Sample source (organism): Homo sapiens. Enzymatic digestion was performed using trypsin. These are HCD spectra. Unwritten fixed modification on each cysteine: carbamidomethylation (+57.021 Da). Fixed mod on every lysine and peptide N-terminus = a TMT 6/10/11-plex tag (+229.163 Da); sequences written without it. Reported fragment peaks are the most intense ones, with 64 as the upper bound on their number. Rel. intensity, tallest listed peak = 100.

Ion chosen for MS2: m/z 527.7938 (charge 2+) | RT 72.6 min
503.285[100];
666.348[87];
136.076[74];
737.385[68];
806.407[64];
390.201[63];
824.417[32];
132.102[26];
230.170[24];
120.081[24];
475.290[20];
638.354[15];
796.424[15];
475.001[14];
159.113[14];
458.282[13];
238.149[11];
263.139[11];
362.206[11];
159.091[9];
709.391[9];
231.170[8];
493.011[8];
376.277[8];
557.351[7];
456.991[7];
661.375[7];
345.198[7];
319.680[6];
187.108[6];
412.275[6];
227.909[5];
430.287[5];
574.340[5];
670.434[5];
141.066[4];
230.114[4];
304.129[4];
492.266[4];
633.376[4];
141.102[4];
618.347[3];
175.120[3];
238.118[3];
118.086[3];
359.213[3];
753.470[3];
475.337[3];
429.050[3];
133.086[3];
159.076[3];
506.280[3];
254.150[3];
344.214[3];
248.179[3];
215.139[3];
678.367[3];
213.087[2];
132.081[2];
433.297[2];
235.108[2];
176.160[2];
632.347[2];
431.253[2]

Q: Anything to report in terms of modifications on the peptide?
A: No reportable modification.

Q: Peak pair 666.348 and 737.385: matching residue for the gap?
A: The spacing comes out at 71.037. That corresponds to alanine (A), residue mass 71.037.

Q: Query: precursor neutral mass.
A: 1053.573 Da, which is the difference m/z − 1.00728 multiplied by 2.

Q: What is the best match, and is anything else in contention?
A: CLYASVL, probability 95%

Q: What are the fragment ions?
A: 503.29 = b2, 666.35 = b3, 136.08 = Imm-Y, 737.39 = b4, 806.41 = b5-H2O, 390.20 = b1, 824.42 = b5, 132.10 = y1, 230.17 = tag ion, 475.29 = a2, 638.35 = a3, 796.42 = a5, 159.11 = SV-CO internal, 362.21 = a1, 709.39 = a4, 231.17 = y2, 187.11 = SV internal, 141.07 = AS-H2O internal, 159.08 = AS internal, 235.11 = YA internal

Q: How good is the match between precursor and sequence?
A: The calculated m/z is 527.7939, so the error is -0.1 ppm.